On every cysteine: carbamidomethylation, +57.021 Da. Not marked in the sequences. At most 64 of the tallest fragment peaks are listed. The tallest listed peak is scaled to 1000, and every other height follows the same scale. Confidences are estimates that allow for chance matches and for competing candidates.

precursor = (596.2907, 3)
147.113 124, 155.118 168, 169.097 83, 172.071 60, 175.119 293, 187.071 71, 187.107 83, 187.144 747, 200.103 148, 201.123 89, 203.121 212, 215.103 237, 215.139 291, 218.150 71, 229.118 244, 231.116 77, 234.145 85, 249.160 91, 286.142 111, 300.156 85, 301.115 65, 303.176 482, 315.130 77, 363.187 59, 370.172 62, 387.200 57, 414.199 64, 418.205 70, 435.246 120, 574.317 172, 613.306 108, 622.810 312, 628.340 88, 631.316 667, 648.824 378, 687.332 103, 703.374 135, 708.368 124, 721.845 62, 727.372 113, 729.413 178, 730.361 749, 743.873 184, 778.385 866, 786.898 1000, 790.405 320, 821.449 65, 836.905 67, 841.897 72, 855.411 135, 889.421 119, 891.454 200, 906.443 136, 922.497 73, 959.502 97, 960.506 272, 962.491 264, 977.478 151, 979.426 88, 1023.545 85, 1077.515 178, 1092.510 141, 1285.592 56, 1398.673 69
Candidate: NGELEPEREEEQLSK
Certainty: highly likely
Modified residues: none | Formula: C73H119N21O31 | Calculated monoisotopic mass: 1785.8381 Da | Mass error: +6.8 ppm | Bond coverage: 7 of 14 | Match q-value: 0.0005 | Protein's organism: Zalophus californianus | Observed mass: 1785.850 Da
Annotated peaks:
147.113 124 [y1], 155.118 168 [?], 169.097 83 [?], 172.071 60 [b2], 175.119 293 [?], 187.071 71 [?], 187.107 83 [?], 187.144 747 [?], 200.103 148 [?], 201.123 89 [?], 203.121 212 [?], 215.103 237 [?], 215.139 291 [?], 218.150 71 [?], 229.118 244 [?], 231.116 77 [?], 234.145 85 [y2], 249.160 91 [?], 286.142 111 [?], 300.156 85 [?], 301.115 65 [b3], 303.176 482 [?], 315.130 77 [?], 363.187 59 [?], 370.172 62 [?], 387.200 57 [?], 414.199 64 [b4], 418.205 70 [?], 435.246 120 [?], 574.317 172 [?], 613.306 108 [?], 622.810 312 [y10²⁺], 628.340 88 [?], 631.316 667 [?], 648.824 378 [?], 687.332 103 [y11²⁺], 703.374 135 [?], 708.368 124 [?], 721.845 62 [?], 727.372 113 [?], 729.413 178 [?], 730.361 749 [?], 743.873 184 [y12²⁺], 778.385 866 [?], 786.898 1000 [?], 790.405 320 [?], 821.449 65 [?], 836.905 67 [y14²⁺], 841.897 72 [?], 855.411 135 [?], 889.421 119 [?], 891.454 200 [?], 906.443 136 [?], 922.497 73 [?], 959.502 97 [?], 960.506 272 [?], 962.491 264 [?], 977.478 151 [?], 979.426 88 [?], 1023.545 85 [?], 1077.515 178 [?], 1092.510 141 [?], 1285.592 56 [?], 1398.673 69 [?]
Likely co-fragmented peptide: IDATSESALAGR [z=2] - 175.119 -> y1 | 229.118 -> b2 | 300.156 -> b3 | 303.176 -> y3 | 703.374 -> y7 | 790.405 -> y8 | 891.454 -> y9 | 962.491 -> y10 | 1077.515 -> y11

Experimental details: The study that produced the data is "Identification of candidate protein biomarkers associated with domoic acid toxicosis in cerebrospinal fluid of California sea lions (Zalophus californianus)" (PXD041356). Species sampled: Zalophus californianus. The sample: material: cerebrospinal fluid; setting: stranded animals in rehabilitation, collected post-mortem. Peptides were generated by digestion with trypsin. Run on Orbitrap Fusion Lumos.